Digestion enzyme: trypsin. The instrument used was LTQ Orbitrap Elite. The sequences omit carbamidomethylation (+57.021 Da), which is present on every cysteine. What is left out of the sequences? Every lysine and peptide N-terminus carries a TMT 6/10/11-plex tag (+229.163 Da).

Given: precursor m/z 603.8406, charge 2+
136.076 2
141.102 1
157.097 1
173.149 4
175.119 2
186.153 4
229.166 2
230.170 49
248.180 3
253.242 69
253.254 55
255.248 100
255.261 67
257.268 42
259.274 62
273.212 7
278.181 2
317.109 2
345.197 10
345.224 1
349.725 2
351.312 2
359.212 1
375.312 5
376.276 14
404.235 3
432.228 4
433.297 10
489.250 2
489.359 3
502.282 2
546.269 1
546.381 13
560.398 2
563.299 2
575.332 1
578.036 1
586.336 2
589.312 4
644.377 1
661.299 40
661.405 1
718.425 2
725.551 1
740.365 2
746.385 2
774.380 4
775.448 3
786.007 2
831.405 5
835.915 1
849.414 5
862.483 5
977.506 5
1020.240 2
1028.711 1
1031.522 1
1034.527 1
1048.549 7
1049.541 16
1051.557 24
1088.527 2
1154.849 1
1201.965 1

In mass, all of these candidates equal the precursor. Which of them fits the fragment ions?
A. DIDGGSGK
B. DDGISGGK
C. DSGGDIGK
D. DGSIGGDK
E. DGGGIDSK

C, which is DSGGDIGK.

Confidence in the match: firm, 99%
Explained peaks:
cleaved tag	230.170
b1	345.197
y1	376.276
a2	404.235
b2	432.228
y2	433.297
b3	489.250
b4	546.269
y3	546.381
y4-NH3	644.377
b5	661.299
y4	661.405
y5	718.425
a6	746.385
b6	774.380
y6	775.448
b7	831.405
y7	862.483